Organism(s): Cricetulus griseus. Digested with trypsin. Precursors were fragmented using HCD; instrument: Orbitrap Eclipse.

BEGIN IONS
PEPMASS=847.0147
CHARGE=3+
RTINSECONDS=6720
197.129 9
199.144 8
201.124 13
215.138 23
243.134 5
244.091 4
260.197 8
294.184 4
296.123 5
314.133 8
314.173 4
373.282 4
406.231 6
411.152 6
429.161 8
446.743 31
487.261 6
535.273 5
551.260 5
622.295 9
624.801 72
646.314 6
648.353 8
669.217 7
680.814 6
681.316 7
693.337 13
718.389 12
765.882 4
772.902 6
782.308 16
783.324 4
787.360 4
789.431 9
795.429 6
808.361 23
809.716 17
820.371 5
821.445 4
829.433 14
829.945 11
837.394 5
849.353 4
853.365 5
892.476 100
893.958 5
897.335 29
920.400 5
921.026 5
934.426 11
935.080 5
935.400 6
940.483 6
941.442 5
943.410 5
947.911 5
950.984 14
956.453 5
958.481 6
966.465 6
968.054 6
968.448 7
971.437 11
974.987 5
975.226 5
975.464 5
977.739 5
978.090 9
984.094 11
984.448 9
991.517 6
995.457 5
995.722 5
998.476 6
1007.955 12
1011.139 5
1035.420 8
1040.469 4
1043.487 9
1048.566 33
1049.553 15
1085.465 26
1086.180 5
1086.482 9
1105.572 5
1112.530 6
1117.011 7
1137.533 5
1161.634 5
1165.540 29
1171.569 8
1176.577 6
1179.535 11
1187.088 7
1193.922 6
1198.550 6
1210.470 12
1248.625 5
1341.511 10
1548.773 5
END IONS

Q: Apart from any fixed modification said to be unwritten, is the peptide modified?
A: The answer is no.

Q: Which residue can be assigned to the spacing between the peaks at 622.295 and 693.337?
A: Subtraction gives 71.042, which matches the residue mass of alanine (A) (71.037).

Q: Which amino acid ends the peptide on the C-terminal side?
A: Arginine, written R.

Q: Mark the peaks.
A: 551.260 (y5+), 622.295 (y6+), 669.217 (b5+), 693.337 (y7+), 782.308 (b6+), 808.361 (y8+), 897.335 (b7+), 971.437 (y9+), 1085.465 (y10+), 1086.482 (y19++), 1198.550 (y11+), 1210.470 (b10+), 1341.511 (b11+)

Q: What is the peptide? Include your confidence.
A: HDDDWIDPTDMLNYDAASGTMR - 99%

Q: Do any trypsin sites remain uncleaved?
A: Zero missed sites.

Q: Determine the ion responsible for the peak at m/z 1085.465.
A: You are looking at y10+ at m/z 1085.465, which corresponds to the last 10 residues (NYDAASGTMR), charge 1+.

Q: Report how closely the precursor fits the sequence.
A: The error is -8.1 ppm relative to the theoretical m/z of 847.0215.

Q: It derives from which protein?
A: Chloride channel CLIC-like protein 1 (Clcc1, A0A9J7FA35), residues 51 to 72 (shared; other genes: 1).